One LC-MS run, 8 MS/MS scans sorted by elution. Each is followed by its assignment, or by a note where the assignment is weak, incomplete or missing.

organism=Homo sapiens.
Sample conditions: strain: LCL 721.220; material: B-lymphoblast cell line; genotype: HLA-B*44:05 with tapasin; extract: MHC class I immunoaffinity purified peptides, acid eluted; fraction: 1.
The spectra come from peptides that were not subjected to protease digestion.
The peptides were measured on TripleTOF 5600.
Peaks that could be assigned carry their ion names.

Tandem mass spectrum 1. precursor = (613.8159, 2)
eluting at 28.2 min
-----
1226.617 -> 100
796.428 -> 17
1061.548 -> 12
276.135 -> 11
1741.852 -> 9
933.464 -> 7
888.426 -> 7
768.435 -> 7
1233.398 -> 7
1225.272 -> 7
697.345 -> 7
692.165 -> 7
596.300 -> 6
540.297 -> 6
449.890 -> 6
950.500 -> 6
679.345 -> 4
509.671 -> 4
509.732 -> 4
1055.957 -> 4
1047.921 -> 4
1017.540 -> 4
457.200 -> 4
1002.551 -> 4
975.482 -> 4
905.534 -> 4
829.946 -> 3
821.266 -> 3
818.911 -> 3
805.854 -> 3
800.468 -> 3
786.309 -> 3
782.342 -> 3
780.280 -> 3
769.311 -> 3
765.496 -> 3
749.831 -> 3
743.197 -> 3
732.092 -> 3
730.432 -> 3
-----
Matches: no confident match

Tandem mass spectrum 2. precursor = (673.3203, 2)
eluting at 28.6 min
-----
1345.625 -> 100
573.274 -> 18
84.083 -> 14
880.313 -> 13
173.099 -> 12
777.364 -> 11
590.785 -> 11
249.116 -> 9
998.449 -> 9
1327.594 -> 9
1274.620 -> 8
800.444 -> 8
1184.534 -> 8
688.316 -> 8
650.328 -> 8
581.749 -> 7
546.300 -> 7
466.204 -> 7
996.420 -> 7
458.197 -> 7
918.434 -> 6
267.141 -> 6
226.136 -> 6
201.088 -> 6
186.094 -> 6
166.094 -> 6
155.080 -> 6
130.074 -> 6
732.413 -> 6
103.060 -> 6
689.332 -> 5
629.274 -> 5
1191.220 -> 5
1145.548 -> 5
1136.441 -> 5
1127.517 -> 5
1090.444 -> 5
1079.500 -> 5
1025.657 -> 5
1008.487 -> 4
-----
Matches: unidentified

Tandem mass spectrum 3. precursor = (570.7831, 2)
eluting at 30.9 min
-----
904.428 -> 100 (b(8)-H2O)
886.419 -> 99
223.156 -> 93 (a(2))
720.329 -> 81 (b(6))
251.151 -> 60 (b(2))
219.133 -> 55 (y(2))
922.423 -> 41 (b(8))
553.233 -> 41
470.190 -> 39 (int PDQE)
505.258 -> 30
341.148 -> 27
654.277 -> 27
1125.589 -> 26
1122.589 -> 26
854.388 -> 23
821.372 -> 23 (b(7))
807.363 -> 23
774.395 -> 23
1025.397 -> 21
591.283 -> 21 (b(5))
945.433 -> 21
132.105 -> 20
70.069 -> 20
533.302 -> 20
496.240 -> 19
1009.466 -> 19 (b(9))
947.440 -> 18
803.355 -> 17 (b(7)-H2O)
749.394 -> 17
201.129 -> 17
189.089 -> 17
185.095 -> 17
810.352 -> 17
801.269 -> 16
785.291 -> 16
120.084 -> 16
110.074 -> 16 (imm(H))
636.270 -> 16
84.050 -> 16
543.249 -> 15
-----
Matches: {"HIPDQETTSL": "95%"}
Modifications: none | Monoisotopic mass: 1139.5459 Da | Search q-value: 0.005 | From protein: Histone-lysine N-methyltransferase 2A (KMT2A, Q03164)

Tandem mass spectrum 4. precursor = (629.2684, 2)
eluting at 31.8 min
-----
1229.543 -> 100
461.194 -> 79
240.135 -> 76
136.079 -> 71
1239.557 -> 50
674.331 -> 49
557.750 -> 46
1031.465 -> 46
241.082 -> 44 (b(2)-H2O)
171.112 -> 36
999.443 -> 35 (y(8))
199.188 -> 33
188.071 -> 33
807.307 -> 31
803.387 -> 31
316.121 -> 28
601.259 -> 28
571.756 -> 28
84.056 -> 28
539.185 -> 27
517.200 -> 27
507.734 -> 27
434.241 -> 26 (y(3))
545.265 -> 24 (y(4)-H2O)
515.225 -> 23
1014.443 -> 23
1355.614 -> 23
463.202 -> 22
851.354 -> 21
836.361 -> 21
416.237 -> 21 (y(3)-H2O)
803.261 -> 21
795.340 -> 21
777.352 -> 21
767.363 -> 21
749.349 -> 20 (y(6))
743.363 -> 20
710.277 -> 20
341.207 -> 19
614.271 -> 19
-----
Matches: {"EEYSGEEKTW": "85%"}
Modifications: none | Monoisotopic mass: 1256.5197 Da | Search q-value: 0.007 | From protein: Protein arginine N-methyltransferase 5 (PRMT5, O14744)

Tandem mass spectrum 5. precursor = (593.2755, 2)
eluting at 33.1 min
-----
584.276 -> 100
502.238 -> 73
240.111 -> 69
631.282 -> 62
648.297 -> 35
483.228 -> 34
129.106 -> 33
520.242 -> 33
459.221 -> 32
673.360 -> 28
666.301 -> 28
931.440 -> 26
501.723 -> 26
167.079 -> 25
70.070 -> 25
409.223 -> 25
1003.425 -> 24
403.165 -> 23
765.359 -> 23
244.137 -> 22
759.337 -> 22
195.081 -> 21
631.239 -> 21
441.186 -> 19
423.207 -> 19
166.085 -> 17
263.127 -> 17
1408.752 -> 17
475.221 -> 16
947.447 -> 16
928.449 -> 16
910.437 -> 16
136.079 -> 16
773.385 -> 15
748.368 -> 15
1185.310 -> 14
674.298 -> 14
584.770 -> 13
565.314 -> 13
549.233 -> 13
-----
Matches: no reliable match

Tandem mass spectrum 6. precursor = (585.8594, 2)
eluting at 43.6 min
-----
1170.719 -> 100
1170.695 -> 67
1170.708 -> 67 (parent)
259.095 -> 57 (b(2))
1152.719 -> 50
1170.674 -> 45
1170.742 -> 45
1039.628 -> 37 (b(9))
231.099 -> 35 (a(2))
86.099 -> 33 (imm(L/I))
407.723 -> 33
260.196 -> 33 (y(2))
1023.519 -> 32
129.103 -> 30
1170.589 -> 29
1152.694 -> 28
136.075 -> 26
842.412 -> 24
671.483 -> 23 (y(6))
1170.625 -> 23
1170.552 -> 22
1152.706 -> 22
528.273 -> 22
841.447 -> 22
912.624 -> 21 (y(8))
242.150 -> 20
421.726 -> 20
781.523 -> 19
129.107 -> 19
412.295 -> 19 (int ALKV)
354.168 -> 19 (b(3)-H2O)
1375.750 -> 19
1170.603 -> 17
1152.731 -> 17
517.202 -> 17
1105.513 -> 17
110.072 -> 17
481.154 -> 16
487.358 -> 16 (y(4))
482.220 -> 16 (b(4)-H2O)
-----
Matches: {"EELQALKVKL": "85%"}
Modifications: none | Monoisotopic mass: 1169.7020 Da | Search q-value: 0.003 | From protein: Small kinetochore-associated protein (KNSTRN, Q9Y448)

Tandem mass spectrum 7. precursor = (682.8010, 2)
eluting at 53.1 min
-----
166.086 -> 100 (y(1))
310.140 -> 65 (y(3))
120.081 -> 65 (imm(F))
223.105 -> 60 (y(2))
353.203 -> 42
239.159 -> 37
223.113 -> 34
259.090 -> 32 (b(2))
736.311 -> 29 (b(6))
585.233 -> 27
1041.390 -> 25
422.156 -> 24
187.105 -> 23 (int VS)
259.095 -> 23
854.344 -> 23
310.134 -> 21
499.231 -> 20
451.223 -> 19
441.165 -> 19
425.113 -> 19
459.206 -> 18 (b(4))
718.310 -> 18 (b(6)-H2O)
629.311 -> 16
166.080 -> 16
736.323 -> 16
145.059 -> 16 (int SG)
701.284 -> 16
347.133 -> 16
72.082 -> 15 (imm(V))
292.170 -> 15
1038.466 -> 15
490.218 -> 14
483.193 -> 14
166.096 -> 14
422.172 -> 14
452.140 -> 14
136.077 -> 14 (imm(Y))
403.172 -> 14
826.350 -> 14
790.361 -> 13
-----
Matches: {"EEISNYYGVSGF": "90%"}
Modifications: none | Monoisotopic mass: 1363.5932 Da | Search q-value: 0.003 | From protein: Guanine nucleotide-binding protein-like 3-like protein (GNL3L, Q9NVN8)

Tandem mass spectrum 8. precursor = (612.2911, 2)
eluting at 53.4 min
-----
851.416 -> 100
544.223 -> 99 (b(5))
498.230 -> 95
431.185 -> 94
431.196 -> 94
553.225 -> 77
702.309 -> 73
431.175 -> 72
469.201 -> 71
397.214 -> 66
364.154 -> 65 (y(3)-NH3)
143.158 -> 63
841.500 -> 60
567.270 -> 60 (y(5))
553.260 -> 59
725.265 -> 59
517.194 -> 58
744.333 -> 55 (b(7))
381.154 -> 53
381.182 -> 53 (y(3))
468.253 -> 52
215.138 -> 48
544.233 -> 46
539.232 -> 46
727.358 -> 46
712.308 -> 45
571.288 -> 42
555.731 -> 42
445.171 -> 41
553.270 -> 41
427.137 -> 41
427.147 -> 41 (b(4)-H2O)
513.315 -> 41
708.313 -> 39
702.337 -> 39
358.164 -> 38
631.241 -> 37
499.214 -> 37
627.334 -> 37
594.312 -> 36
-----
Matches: {"EEADVLSVSQF": "30%"}